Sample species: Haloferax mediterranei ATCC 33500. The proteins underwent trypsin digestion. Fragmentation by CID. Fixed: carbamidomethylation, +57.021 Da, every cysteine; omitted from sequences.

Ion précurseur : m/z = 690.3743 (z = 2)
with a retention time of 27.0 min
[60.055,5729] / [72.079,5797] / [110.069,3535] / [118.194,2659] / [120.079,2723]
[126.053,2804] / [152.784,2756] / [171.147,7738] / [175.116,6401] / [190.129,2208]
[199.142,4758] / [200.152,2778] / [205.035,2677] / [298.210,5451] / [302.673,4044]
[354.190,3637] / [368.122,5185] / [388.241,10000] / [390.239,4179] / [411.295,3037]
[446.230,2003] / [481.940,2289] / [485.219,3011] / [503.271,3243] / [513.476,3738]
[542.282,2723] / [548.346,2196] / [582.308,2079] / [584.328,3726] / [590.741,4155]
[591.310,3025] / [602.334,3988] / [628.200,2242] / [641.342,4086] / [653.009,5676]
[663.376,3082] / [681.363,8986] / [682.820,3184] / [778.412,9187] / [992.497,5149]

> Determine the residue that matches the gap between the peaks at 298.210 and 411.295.
The gap comes to 113.085. The residue that fits is leucine or isoleucine (L/I), residue mass 113.084.

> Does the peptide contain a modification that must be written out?
Yes. Modification entry: deamidation on N9.

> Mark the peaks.
175.116 [y1]; 388.241 [y3]; 503.271 [y4]; 602.334 [y5]; 485.219 [y8^2]; 591.310 [y10^2]; 199.142 [b2]; 298.210 [b3]; 411.295 [b4]; 548.346 [b5]; 663.376 [b6]; 778.412 [b7]; 992.497 [b9]; 582.308 [y10-18^2]; 171.147 [a2]; 681.363 [prec-18^2]; 72.079 [imm(V)]; 110.069 [imm(H)]

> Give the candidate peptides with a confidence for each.
1. VVVIHDDVN[Deamidated]GRR	0.99